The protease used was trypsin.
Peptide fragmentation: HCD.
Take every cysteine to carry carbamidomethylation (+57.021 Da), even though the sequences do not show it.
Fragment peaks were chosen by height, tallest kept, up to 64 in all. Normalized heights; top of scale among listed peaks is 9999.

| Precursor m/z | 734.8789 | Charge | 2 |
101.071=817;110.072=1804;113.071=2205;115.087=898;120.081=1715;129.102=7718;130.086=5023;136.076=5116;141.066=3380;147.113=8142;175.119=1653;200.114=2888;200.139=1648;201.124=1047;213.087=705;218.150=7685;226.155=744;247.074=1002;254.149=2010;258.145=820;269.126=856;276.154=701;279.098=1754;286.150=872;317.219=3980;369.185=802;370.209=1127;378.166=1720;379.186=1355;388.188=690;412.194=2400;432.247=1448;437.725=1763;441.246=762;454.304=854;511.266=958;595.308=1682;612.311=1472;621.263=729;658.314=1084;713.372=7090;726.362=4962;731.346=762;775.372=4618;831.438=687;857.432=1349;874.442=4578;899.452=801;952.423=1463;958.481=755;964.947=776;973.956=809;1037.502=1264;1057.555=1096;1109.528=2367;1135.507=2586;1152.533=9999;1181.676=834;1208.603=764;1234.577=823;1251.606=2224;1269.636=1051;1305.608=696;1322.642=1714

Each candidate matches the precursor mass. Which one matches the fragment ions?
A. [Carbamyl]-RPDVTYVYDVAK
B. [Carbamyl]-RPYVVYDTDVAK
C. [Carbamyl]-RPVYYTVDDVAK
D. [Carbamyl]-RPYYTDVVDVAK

[Carbamyl]-RPDVTYVYDVAK, option A.

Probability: 99%
Explained peaks: 129.102: y1-H2O; 130.086: y1-NH3; 136.076: immonium Y; 147.113: y1; 200.114: b1; 200.139: y2-H2O; 201.124: y2-NH3; 213.087: int PD; 218.150: y2; 279.098: int YD; 317.219: y3; 378.166: int VYD; 379.186: b6-H2O++; 388.188: b6++; 412.194: b3; 432.247: y4; 437.725: b7++; 511.266: b4; 595.308: y5; 612.311: b5; 726.362: p-NH3++; 775.372: b6; 857.432: y7; 874.442: b7; 958.481: y8; 1037.502: b8; 1057.555: y9; 1135.507: b9-NH3; 1152.533: b9; 1234.577: b10-NH3; 1251.606: b10; 1269.636: y11; 1305.608: b11-NH3; 1322.642: b11